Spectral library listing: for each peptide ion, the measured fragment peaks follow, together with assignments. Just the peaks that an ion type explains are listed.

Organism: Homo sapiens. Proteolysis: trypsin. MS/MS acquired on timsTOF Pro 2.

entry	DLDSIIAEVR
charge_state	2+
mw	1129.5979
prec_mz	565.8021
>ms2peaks
274.184 : 2 y2
344.142 : 8 b3
403.223 : 6 y3
431.176 : 10 b4
474.266 : 29 y4
526.252 : 7 b5-H2O
544.259 : 6 b5
587.346 : 100 y5
700.425 : 18 y6
787.460 : 53 y7
884.479 : 5 y8-H2O
902.488 : 91 y8
//
Match confidence: 99%

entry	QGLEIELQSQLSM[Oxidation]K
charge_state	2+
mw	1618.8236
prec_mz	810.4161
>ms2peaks
299.173 : 6 b3
381.183 : 12 y3
428.208 : 6 b4
524.272 : 13 b5-NH3
541.299 : 6 b5
622.329 : 11 y5
645.359 : 4 y6-CH4SO
653.324 : 28 b6-NH3
670.353 : 15 b6
709.351 : 36 y6
766.384 : 6 b7-NH3
773.416 : 4 y7-CH4SO
778.422 : 5 parent-CH4SO++
837.412 : 14 y7
950.496 : 29 y8
1015.538 : 15 y9-CH4SO
1079.534 : 23 y9
1108.553 : 5 b10-H2O
1128.626 : 8 y10-CH4SO
1192.623 : 32 y10
1619.824 : 100 parent
//
Match confidence: 99%